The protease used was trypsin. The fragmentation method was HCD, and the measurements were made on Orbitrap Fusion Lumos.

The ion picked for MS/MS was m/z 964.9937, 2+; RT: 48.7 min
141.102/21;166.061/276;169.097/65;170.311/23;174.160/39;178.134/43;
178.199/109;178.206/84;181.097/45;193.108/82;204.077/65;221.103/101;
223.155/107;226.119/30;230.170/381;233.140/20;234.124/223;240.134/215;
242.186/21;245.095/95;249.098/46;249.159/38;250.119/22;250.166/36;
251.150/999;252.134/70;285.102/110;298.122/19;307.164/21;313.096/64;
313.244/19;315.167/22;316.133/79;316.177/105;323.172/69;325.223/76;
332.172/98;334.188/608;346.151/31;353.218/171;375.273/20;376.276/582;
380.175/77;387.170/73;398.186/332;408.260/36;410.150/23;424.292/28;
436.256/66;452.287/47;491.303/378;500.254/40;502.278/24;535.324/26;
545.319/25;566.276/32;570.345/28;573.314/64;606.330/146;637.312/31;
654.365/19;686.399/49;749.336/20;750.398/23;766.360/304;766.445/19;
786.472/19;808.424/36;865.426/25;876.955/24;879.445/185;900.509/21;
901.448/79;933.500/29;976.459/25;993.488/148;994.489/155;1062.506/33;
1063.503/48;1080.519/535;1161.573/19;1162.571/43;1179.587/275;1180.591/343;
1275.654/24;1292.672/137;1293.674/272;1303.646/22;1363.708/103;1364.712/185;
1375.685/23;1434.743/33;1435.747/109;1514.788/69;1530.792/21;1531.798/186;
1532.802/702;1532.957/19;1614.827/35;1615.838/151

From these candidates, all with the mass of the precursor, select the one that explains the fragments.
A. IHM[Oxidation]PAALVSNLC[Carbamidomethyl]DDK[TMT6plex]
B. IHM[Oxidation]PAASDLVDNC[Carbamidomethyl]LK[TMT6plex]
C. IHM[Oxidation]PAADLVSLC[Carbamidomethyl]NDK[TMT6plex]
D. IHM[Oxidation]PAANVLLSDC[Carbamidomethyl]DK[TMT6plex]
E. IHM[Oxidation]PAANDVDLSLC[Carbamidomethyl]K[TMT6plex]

A, IHM[Oxidation]PAALVSNLC[Carbamidomethyl]DDK[TMT6plex].

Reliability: 99%
Marked peaks:
| m/z | ion |
|---|---|
| 141.10 | int(PA-28) |
| 169.10 | int(PA) |
| 223.16 | a2 |
| 230.17 | cleaved tag |
| 233.14 | b2-18 |
| 240.13 | int(PAA) |
| 245.10 | int(M[Oxidation]P) |
| 251.15 | b2 |
| 285.10 | int(HM[Oxidation]) |
| 315.17 | int(SNL) |
| 316.13 | int(M[Oxidation]PA) |
| 334.19 | b3-64 |
| 353.22 | int(PAAL) |
| 376.28 | y1 |
| 380.18 | b3-18 |
| 387.17 | int(M[Oxidation]PAA) |
| 398.19 | b3 |
| 452.29 | int(PAALV) |
| 491.30 | y2 |
| 502.28 | b5-64 |
| 566.28 | b5 |
| 573.31 | b11-18(2+) |
| 606.33 | y3 |
| 637.31 | b6 |
| 686.40 | b7-64 |
| 749.34 | y4-17 |
| 750.40 | b7 |
| 766.36 | y4 |
| 879.45 | y5 |
| 976.46 | y6-17 |
| 993.49 | y6 |
| 994.49 | y6 13C |
| 1062.51 | y7-18 |
| 1063.50 | y7-17 |
| 1080.52 | y7 |
| 1161.57 | y8-18 |
| 1162.57 | y8-17 |
| 1179.59 | y8 |
| 1180.59 | y8 13C |
| 1275.65 | y9-17 |
| 1292.67 | y9 |
| 1363.71 | y10 |
| 1434.74 | y11 |
| 1531.80 | y12 |
| 1614.83 | y13-64 |